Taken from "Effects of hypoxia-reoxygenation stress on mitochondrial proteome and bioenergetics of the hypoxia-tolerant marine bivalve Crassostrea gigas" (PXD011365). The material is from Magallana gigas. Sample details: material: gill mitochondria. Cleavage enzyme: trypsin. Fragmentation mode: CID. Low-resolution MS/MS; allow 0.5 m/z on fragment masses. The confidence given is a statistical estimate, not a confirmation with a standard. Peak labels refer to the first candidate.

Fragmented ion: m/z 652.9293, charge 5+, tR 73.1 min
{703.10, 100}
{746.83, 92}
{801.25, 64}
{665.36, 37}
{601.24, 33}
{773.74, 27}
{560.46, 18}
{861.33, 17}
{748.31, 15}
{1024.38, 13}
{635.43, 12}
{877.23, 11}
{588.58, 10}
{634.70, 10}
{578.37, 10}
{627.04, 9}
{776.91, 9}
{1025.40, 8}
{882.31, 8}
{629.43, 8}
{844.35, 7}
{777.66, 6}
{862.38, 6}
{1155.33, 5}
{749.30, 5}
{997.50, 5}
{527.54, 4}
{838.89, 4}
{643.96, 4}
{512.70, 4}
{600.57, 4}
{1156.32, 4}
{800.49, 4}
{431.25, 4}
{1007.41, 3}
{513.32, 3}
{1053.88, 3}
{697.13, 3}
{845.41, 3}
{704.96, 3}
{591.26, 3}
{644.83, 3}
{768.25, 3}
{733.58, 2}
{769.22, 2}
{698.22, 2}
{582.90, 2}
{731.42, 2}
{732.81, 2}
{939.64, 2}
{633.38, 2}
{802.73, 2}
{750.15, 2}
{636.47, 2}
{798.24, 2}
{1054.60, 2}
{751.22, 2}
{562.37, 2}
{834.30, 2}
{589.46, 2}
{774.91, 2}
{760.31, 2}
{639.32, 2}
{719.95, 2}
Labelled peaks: y19+++ 703.10, y20+++ 746.83, y18+++ 665.36, b8 861.33, b7 748.31, b9 1024.38, y16+++ 588.58, b11++ 634.70, b10++ 578.37, y17+++ 627.04, y14++ 776.91, b9 M+1 1025.40, b8-NH3 844.35, b8 M+1 862.38, b10 1155.33, b7 M+1 749.30, b10 M+1 1156.32, y6 800.49, b9-NH3 1007.41, b8-NH3 M+1 845.41
Top hit: AVYNNADIYMLDDPLSAVDSHVGKHIFQK (secure)
Theoretical neutral mass: 3259.5972 Da
Precursor error: +4.0 ppm
Explained intensity: 57%
Bond coverage: 9 of 28
Precursor neutral mass: 3259.610 Da
Residues the ladder does not order: A1-D7, P14-L15, S16-G23, K24-K29